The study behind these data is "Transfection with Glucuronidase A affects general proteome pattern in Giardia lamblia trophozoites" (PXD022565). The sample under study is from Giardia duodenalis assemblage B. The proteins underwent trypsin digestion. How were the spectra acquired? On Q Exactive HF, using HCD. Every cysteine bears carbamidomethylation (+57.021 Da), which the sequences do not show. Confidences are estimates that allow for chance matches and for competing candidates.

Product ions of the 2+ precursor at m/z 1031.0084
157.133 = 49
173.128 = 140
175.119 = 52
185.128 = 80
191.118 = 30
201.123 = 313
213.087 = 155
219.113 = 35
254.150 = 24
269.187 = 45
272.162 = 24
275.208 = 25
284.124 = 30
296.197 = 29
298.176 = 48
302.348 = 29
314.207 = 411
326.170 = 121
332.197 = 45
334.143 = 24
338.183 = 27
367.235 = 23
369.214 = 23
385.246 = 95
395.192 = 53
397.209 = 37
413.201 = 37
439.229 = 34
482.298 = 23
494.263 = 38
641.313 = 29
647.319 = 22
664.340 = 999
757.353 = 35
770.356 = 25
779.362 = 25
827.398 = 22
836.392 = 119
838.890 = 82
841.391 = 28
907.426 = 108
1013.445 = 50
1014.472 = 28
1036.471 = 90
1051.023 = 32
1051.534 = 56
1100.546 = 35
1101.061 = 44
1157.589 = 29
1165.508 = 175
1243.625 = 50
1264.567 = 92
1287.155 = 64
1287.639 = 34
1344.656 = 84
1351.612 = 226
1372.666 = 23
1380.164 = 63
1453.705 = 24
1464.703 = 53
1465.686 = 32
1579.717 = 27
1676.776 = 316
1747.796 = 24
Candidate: SLIAPDISVEEAGDPGATYR
Assignment confidence: 0.50
Not ruled out: SLLAPDISVEEAGDPGATYR - 0.50
Leucine and isoleucine cannot be told apart here.
Measured neutral mass: 2060.002 Da
Peak annotations for the first candidate: 664.340 is y(6), 314.207 is b(3), 1676.776 is y(16), 201.123 is b(2), 1351.612 is y(13), 1165.508 is y(11), 213.087 is int PD, 173.128 is a(2), 326.170 is int PDI, 836.392 is y(8), 907.426 is y(9), 385.246 is b(4), 1264.567 is y(12), 1036.471 is y(10), 838.890 is y(16)(2+), 185.128 is int IA, 1464.703 is y(14), 175.119 is y(1), 157.133 is int IA-CO, 413.201 is int PDIS, 397.209 is int IAPD, 439.229 is y(3), 284.124 is int APD, 296.197 is b(3)-H2O, 641.313 is int PDISVE, 1579.717 is y(15), 338.183 is y(2), 779.362 is y(7), 1747.796 is y(17), 367.235 is b(4)-H2O, 482.298 is b(5), 647.319 is y(6)-NH3